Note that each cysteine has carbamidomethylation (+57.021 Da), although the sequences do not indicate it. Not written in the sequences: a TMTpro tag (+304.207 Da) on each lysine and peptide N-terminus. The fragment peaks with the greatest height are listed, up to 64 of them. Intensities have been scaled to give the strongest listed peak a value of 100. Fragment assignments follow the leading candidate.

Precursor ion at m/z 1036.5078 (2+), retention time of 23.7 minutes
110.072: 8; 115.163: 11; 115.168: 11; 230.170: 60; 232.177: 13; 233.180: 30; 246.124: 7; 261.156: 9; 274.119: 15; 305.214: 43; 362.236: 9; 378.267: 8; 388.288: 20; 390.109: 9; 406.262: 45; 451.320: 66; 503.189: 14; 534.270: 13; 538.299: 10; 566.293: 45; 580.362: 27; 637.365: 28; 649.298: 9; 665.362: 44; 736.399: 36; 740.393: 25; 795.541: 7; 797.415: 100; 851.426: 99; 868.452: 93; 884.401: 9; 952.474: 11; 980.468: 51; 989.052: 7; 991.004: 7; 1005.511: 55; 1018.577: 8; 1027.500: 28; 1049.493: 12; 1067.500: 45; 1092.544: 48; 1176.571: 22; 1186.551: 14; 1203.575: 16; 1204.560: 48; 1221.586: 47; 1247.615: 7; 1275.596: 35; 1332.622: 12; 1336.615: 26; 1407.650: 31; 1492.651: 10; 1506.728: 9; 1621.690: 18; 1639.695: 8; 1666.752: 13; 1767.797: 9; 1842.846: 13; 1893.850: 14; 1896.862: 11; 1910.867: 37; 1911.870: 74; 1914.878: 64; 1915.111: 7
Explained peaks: 110.072 = Imm-H, 305.214 = intact tag, 378.267 = a1, 406.262 = b1, 451.320 = y1, 538.299 = a2, 566.293 = b2, 580.362 = y2, 637.365 = a3, 665.362 = b3, 736.399 = b4, 740.393 = y3, 797.415 = y4, 851.426 = b5, 868.452 = y5, 952.474 = a6, 980.468 = b6, 1005.511 = y6, 1027.500 = precursor-H2O(2+), 1049.493 = b7-H2O, 1067.500 = b7, 1092.544 = y7, 1176.571 = a8, 1186.551 = b8-H2O, 1203.575 = y8-H2O, 1204.560 = b8, 1221.586 = y8, 1275.596 = b9, 1332.622 = b10, 1336.615 = y9, 1407.650 = y10, 1492.651 = b11, 1506.728 = y11, 1621.690 = b12, 1666.752 = y12
Call: TCVADESHAGCEK
Estimated probability: 99%
Alternatives: none close
Monoisotopic mass: 2070.9960 Da; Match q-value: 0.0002; Protein match: Albumin (ALB, P02769); Protein positions: 76-88; Protein's organism: Bos taurus; Neutral mass: 2071.001 Da; Residues the ladder does not order: none

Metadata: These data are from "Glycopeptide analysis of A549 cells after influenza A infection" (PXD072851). Experimental condition: organism: Homo sapiens; influenza A virus; strain: A549; material: cells; fraction: F14. Protein digestion was performed with trypsin. Acquired with HCD fragmentation.